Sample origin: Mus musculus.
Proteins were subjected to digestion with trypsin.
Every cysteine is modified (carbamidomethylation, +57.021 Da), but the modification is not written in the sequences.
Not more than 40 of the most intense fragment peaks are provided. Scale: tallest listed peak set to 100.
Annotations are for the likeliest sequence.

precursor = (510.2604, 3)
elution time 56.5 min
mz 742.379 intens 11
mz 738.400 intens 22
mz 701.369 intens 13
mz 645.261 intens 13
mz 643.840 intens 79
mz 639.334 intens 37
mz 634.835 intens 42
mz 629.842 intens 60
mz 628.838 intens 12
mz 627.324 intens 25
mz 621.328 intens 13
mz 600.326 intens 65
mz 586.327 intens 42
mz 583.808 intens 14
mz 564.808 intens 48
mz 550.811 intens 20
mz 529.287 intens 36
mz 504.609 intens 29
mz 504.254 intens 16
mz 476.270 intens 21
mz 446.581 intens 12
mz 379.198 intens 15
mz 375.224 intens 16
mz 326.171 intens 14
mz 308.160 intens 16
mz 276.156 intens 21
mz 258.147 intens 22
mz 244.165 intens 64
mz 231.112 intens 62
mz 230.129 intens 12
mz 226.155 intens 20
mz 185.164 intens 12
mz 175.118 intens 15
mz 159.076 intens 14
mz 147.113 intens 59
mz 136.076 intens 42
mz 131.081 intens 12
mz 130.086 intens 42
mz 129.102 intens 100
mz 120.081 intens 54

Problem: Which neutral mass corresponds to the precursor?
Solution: Result 1527.759 Da; calc: (m/z − 1.00728) × 3.

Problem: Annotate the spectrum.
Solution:
* 147.113 = y1
* 276.156 = y2
* 375.224 = y3
* 476.270 = y4
* 639.334 = y5
* 738.400 = y6
* 583.808 = y10^2
* 129.102 = y1-H2O
* 130.086 = y1-NH3
* 258.147 = y2-H2O
* 230.129 = y4-NH3^2
* 621.328 = y5-H2O
* 645.261 = b6-H2O
* 504.254 = p-H2O^3
* 120.081 = imm. F
* 136.076 = imm. Y

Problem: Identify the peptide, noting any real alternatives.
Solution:
#1 QFSANDKVYTVEK, probability 0.99

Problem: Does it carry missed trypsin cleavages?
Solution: 1; cleavage was missed after K7.

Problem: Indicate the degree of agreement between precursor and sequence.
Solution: The calculated m/z comes out at 510.2596, for an error of +1.6 ppm.

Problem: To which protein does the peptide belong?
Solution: Phosphoglucomutase-1 (Pgm1, Q9D0F9), residues 458 to 470.